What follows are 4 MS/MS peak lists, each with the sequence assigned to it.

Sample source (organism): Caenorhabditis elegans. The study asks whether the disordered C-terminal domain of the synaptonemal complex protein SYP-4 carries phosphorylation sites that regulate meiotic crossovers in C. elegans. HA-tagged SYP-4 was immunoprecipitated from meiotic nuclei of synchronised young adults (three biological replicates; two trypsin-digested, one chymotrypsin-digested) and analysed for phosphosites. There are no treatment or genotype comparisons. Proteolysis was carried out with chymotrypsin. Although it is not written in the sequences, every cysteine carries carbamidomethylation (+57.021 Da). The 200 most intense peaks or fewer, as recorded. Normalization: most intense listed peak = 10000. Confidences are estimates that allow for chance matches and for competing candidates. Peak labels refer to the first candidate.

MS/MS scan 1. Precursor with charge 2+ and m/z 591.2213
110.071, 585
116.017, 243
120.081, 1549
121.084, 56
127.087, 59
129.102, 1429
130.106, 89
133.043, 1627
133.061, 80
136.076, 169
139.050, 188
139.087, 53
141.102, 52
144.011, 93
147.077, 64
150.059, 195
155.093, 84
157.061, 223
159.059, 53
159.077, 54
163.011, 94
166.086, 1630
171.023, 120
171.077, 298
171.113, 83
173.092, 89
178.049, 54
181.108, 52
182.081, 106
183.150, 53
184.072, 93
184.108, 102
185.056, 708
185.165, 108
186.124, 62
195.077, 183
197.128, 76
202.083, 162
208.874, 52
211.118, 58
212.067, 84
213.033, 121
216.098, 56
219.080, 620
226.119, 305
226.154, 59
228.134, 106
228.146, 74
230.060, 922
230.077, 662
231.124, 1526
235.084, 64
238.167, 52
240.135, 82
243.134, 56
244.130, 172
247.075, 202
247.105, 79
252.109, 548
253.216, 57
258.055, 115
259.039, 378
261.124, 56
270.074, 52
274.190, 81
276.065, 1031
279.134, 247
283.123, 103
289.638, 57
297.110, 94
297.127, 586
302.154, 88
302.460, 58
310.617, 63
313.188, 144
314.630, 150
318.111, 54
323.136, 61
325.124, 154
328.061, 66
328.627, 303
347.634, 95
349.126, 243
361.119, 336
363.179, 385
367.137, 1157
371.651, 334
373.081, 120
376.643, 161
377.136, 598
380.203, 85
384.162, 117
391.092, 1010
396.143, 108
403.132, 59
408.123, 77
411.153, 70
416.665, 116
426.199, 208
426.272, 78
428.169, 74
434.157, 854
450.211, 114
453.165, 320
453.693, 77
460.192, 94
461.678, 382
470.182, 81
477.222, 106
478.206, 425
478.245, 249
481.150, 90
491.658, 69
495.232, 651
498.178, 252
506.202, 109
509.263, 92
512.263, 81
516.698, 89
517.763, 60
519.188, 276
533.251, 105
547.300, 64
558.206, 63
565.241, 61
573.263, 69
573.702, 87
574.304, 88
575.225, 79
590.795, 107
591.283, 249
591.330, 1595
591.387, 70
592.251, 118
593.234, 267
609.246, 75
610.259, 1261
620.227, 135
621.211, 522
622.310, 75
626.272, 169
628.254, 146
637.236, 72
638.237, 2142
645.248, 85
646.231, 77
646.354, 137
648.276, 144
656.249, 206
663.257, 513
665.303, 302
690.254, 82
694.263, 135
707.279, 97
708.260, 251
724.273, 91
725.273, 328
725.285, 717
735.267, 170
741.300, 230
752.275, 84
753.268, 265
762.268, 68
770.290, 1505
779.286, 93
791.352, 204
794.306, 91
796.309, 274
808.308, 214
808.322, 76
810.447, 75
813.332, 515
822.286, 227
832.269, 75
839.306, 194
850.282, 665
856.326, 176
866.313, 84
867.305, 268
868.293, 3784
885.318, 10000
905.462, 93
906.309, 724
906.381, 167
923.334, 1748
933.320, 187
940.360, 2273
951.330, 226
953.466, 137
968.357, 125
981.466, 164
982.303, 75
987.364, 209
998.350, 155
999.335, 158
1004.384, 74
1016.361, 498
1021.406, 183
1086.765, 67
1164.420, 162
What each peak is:
y1: 166.086
y2: 297.127
y5: 663.257
y6: 791.352
y7: 906.381
y7++: 453.693
y8: 1021.406
b2: 276.065
b3: 391.092
b4: 519.188
b5: 656.249
b5++: 328.627
b6: 770.290
b7: 885.318
b8: 1016.361
y5-H2O: 645.248
y5-NH3: 646.231
y8-NH3: 1004.384
b2-H2O: 258.055
b3-H2O: 373.081
b5-H2O: 638.237
b6-H2O: 752.275
b6-NH3: 753.268
b6-H2O++: 376.643
b6-NH3++: 377.136
b7-H2O: 867.305
b7-NH3: 868.293
b7-H2O++: 434.157
b8-H2O: 998.350
b8-NH3: 999.335
a1: 133.043
a5: 628.254
ND-CO internal: 202.083
DM-CO internal: 219.080
ND internal: 230.077
DK internal: 244.130
DM internal: 247.075
HN internal: 252.109
NDM internal: 361.119
HND internal: 367.137
KHN internal: 380.203
DKHN internal: 495.232
HNDM internal: 498.178
immonium H: 110.071
immonium F: 120.081
immonium F 13C: 121.084
Best hit: CDDKHNDMF, probability 99%
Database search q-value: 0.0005
From protein: Adenosine kinase (adk-1, Q93934)
Protein positions: 41-49

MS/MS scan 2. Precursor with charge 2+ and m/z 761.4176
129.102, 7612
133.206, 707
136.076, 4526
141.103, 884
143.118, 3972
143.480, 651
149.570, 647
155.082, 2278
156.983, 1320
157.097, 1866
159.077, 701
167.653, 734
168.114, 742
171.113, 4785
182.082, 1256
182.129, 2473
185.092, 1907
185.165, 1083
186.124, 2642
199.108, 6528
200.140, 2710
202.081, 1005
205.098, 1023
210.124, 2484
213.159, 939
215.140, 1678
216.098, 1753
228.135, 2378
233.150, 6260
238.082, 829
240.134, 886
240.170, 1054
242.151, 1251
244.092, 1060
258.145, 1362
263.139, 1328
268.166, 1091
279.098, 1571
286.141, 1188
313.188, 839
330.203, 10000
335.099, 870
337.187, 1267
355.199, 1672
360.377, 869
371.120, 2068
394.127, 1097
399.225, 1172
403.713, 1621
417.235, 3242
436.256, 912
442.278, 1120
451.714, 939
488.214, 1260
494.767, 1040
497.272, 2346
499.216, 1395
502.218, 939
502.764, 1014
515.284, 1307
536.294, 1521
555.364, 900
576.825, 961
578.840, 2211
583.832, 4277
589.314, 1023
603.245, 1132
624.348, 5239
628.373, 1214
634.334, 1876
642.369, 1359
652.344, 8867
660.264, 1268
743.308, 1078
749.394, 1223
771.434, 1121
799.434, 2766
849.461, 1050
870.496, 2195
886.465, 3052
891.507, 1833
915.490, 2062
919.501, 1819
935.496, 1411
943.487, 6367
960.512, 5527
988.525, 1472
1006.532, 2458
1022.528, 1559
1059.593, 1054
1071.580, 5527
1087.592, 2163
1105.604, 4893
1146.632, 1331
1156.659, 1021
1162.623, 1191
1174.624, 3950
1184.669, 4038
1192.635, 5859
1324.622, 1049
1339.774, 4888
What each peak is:
y2: 233.150
y3: 330.203
y4: 417.235
y9: 870.496
b2: 171.113
b3: 258.145
b5: 515.284
b6: 652.344
b7: 749.394
b8++: 403.713
b9: 919.501
b10: 1006.532
b11: 1105.604
b12: 1192.635
y2-H2O: 215.140
y4-H2O: 399.225
b3-H2O: 240.134
b5-H2O: 497.272
b6-H2O: 634.334
b10-H2O: 988.525
b10-H2O++: 494.767
b11-H2O: 1087.592
b12-H2O: 1174.624
a2: 143.118
a6: 624.348
a9: 891.507
PGL internal: 268.166
SPT internal: 286.141
PGLS internal: 355.199
Best hit: GISKEHPGLSVSPTL, probability 99%
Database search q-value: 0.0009
From protein: Complex I-B14.7 (nduf-11, Q17512)
Protein positions: 121-135

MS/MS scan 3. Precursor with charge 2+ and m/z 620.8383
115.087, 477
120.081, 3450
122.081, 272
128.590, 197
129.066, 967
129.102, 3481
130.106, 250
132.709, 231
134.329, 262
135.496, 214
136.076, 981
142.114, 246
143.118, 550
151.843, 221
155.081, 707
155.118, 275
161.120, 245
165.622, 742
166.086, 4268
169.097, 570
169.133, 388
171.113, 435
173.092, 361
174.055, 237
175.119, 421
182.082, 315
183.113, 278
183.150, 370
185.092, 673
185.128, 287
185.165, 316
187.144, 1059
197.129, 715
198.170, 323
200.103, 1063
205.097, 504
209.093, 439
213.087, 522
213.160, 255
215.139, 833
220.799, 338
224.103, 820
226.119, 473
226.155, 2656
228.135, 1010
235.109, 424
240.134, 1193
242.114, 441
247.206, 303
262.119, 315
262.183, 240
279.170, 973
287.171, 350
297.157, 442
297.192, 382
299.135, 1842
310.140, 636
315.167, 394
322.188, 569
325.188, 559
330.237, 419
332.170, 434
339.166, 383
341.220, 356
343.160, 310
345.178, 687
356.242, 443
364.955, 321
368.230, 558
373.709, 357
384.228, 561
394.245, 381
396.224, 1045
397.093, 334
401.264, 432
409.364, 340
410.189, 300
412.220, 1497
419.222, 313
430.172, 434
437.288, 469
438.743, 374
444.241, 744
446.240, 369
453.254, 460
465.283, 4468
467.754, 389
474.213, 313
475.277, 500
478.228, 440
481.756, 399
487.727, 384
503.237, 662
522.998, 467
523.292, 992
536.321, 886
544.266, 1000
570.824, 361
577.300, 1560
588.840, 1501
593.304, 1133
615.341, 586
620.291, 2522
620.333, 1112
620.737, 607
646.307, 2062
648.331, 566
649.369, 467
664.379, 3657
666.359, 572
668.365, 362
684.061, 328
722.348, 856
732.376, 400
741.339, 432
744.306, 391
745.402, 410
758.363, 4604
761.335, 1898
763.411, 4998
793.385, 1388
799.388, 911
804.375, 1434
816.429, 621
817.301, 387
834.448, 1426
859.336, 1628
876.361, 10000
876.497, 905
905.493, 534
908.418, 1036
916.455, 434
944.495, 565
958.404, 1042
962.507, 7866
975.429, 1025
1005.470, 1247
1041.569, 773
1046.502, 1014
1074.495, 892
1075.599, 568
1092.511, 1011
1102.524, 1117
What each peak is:
y1: 166.086
y2: 279.170
y6: 577.300
y7: 648.331
y9: 816.429
y11: 1041.569
b2: 129.066
b3: 200.103
b4: 297.157
b8: 664.379
b11: 905.493
b11++: 453.254
b12: 962.507
b12++: 481.756
b13: 1075.599
b11-H2O++: 444.241
b12-H2O: 944.495
PSG-H2O internal: 224.103
GGL internal: 228.135
AAP internal: 240.134
PSG internal: 242.114
APK internal: 297.192
PSGG internal: 299.135
SGGL internal: 315.167
AAPK internal: 368.230
APKP internal: 394.245
PSGGL internal: 412.220
PKPAA internal: 465.283
immonium F: 120.081
Best hit: GAAPKPAAPSGGLF, probability 99%
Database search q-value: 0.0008
From protein: Nsp1_C domain-containing protein (npp-11, O01576)
Protein positions: 249-262

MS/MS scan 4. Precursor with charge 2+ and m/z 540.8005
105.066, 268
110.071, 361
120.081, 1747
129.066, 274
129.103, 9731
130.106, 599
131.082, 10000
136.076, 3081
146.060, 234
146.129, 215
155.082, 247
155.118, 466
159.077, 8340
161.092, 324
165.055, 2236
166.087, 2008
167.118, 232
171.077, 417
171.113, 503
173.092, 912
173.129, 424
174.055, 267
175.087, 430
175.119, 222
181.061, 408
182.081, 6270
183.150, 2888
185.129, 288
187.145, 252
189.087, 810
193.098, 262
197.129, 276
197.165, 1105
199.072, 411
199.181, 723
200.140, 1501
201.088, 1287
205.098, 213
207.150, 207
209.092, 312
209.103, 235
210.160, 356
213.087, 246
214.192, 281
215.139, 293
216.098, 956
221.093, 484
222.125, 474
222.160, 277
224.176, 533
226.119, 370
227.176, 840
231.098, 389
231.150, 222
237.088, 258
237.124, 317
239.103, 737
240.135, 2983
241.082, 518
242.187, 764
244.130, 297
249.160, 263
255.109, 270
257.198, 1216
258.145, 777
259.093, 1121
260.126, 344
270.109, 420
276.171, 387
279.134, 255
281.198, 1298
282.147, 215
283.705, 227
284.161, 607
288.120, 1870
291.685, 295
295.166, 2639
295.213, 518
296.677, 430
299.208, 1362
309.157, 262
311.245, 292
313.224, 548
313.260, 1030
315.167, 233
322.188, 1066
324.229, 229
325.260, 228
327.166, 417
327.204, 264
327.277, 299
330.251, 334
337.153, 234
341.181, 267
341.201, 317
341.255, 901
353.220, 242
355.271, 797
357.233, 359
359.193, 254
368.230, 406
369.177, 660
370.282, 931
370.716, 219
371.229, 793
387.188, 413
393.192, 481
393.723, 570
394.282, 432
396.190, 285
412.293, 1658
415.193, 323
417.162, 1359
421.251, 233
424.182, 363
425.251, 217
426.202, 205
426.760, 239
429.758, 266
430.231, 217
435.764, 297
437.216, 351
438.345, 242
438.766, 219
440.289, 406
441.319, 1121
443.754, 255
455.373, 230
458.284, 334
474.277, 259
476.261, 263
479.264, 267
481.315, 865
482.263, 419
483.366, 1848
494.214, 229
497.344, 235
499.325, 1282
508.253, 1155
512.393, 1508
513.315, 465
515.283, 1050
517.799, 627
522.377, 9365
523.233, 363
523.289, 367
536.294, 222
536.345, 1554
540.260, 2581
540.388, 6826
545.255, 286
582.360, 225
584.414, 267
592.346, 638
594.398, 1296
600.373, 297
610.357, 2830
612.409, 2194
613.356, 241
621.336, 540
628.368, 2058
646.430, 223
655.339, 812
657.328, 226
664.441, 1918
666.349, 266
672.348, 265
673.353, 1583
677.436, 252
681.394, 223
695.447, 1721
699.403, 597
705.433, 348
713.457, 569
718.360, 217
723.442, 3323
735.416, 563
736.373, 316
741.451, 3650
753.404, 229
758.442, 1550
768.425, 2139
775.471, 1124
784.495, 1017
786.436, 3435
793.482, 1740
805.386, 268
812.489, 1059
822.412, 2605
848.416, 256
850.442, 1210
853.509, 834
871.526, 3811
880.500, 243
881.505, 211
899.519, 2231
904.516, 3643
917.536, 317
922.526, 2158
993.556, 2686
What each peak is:
y1: 182.081
y2: 295.166
y4: 536.345
y5: 664.441
y6: 793.482
y7: 922.526
y8: 993.556
b2: 159.077
b3: 288.120
b4: 417.162
b5: 545.255
b6: 673.353
b7: 786.436
b7++: 393.723
b8: 899.519
y6-H2O: 775.471
y7-H2O: 904.516
b3-H2O: 270.109
b6-H2O: 655.339
b7-H2O: 768.425
a2: 131.082
a3: 260.126
a7: 758.442
a8: 871.526
KLL internal: 355.271
EEK-H2O internal: 369.177
KKL internal: 370.282
EEK internal: 387.188
KKLL internal: 483.366
EKKL internal: 499.325
EEKK internal: 515.283
immonium Y: 136.076
Best hit: SAEEKKLLY, probability 99%
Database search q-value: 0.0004
From protein: Cytochrome c oxidase subunit 4 (cox-4, Q9U329)
Protein positions: 81-89